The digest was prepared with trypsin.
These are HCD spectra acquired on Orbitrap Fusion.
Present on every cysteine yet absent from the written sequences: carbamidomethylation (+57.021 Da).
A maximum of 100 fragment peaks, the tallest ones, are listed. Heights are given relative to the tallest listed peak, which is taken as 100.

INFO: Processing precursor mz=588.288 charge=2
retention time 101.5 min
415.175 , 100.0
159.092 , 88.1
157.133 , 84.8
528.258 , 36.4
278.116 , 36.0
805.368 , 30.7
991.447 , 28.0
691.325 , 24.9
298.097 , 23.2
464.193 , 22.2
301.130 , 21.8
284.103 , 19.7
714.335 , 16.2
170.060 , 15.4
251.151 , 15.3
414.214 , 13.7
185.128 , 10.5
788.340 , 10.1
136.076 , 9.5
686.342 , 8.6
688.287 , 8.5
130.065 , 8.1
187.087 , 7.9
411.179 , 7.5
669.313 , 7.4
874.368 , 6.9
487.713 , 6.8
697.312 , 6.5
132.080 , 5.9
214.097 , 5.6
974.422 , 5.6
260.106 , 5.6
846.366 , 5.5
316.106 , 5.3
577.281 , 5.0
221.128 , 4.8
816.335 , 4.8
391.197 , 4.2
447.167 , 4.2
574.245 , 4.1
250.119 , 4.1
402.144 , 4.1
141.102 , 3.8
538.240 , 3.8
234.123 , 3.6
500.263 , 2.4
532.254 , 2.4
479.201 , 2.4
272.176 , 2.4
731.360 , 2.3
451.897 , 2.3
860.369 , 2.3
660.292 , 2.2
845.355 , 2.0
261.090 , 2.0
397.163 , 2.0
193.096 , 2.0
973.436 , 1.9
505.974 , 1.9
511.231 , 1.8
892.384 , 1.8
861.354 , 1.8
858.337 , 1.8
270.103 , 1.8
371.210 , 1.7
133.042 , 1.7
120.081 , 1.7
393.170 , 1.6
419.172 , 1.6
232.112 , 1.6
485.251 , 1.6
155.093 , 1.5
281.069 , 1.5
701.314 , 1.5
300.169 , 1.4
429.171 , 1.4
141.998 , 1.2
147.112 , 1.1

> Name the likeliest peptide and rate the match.
AIWNYIHCV
Match confidence: 99%

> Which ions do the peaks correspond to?
y2 278.116 | y3 415.175 | y4 528.258 | y5 691.325 | y6 805.368 | y7 991.447 | b2 185.128 | b3 371.210 | b4 485.251 | y2-H2O 260.106 | y3-H2O 397.163 | y6-NH3 788.340 | y7-NH3 974.422 | y7-NH3 2+ 487.713 | a2 157.133 | IH internal 251.151 | HC-CO internal 270.103 | IW-CO internal 272.176 | HC internal 298.097 | IW internal 300.169 | WN internal 301.130 | NYI internal 391.197 | IHC internal 411.179 | IWN internal 414.214 | WNY internal 464.193 | YIHC internal 574.245 | IWNY internal 577.281 | immonium C(cam) 133.042 | immonium Y 136.076 | immonium W 159.092